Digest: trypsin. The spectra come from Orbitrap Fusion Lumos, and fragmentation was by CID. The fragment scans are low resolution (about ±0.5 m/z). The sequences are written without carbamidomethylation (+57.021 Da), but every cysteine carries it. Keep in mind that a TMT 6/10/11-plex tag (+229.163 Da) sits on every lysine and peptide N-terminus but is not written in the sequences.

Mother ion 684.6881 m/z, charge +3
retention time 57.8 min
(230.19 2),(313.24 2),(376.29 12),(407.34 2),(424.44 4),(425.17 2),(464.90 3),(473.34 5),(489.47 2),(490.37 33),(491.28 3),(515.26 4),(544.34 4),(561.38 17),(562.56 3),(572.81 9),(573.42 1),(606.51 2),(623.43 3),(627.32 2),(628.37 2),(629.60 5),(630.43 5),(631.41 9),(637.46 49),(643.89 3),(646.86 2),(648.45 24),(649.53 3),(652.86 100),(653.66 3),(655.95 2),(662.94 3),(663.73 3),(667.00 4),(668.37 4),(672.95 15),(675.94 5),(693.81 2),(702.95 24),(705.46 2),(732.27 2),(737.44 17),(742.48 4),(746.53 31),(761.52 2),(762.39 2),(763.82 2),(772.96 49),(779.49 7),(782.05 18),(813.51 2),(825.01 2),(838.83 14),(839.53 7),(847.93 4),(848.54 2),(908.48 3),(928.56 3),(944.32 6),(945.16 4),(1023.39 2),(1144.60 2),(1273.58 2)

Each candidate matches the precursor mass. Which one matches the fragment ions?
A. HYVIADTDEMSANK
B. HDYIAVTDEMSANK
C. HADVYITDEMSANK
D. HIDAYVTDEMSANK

A = HYVIADTDEMSANK. Count of matched b and y ions: 24 for A, 19 for B, 20 for C and 20 for D.

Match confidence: 0.99
Interpreted peaks:
y1 376.29
b6²⁺ 464.90
y2-NH3 473.34
y2 490.37
y2 isotope 491.28
b7²⁺ 515.26
y3-NH3 544.34
y3 561.38
y3 isotope 562.56
b8²⁺ 572.81
b9-H2O²⁺ 628.37
y4-NH3 631.41
b9²⁺ 637.46
y4 648.45
y4 isotope 649.53
b10²⁺ 702.95
b11-H2O²⁺ 737.44
b4 742.48
b11²⁺ 746.53
b12-H2O²⁺ 772.96
y5 779.49
b12²⁺ 782.05
b5 813.51
b13²⁺ 838.83
y6 908.48
b6 928.56
b8 1144.60
b9 1273.58